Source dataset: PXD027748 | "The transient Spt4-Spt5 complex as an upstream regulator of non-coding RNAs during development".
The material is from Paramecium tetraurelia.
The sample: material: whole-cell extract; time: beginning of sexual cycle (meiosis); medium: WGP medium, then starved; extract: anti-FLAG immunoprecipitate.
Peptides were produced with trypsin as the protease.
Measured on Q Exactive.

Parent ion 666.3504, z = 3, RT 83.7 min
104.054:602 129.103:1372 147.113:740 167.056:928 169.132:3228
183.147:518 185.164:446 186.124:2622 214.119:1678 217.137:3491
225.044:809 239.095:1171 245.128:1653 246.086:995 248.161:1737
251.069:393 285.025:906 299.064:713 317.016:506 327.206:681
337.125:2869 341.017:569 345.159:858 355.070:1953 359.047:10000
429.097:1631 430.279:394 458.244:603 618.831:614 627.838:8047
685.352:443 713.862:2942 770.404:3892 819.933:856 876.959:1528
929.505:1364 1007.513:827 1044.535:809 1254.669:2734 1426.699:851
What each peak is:
y1 +K 147.113
y2 +T 248.161
y8 929.505
y9 +D 1044.535
y11 +PI 1254.669
y11++ 627.838
y12++ +D 685.352
y13++ +G 713.862
y14++ +I 770.404
y15++ +V 819.933
y16++ +N 876.959
b2 +IM 245.128
b4 +NV 458.244
y1-H2O 129.103
y11-H2O++ 618.831
a2 217.137
internal NV-CO 186.124
internal NV 214.119
internal MNV 345.159
immonium M 104.054
Leading candidate: IMNVIGDPIDERGPIETK
Estimated confidence: 0.99
Runners-up: none found
Mods: none | Chemical formula: C86H145N23O29S | Precursor mass error: -0.3 ppm | Explained intensity: 56% | Cleavages seen: 10 of 17 | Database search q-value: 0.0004 | Stretches of unproven order: I1-M2, P8-I9, E11-E16